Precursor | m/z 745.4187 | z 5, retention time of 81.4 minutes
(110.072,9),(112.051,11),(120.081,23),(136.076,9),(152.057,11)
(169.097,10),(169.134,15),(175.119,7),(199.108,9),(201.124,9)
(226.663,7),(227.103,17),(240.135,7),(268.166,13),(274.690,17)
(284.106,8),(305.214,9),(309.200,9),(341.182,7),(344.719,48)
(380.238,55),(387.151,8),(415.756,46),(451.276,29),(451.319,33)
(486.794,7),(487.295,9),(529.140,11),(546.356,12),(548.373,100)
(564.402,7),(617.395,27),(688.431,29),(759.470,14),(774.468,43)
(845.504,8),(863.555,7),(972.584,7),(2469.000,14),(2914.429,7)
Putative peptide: [+304.2071]-AVAAAAAAAVTPAAIAAATTTLAQEEPVAAPEPK[+304.2071] - strong
Modified residues: a TMTpro tag on the N-terminus and a TMTpro tag on K34
Chemical formula: C153[13C]14H278N38[15N]4O52
Precursor mass error: -4.8 ppm
Cleavages seen: 9 of 33
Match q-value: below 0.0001
Protein match: Serine/arginine repetitive matrix protein 1 (SRRM1, Q8IYB3)
Organism: Homo sapiens
Order taken from the database: A1-A3, V10-A29, P31-E32
Fragment annotation:
(110.072,9) <unknown>,(112.051,11) <unknown>,(120.081,23) <unknown>,(136.076,9) <unknown>,(152.057,11) <unknown>
(169.097,10) <unknown>,(169.134,15) <unknown>,(175.119,7) <unknown>,(199.108,9) <unknown>,(201.124,9) <unknown>
(226.663,7) <unknown>,(227.103,17) <unknown>,(240.135,7) <int(PAA)>,(268.166,13) <int(PVA)>,(274.690,17) <y2(2+)>
(284.106,8) <unknown>,(305.214,9) <cleaved tag>,(309.200,9) <unknown>,(341.182,7) <int(TPAA)>,(344.719,48) <unknown>
(380.238,55) <unknown>,(387.151,8) <int(QEE)>,(415.756,46) <unknown>,(451.276,29) <unknown>,(451.319,33) <y1>
(486.794,7) <unknown>,(487.295,9) <unknown>,(529.140,11) <unknown>,(546.356,12) <b3>,(548.373,100) <y2>
(564.402,7) <unknown>,(617.395,27) <b4>,(688.431,29) <b5>,(759.470,14) <b6>,(774.468,43) <y4>
(845.504,8) <y5>,(863.555,7) <unknown>,(972.584,7) <b9>,(2469.000,14) <unknown>,(2914.429,7) <unknown>

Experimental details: Derived from Homo sapiens. Conditions of this sample: strain: LNCaP; material: nuclear lysate. The enzyme used for digestion was trypsin. How were the spectra acquired? On Orbitrap Exploris 480, using HCD.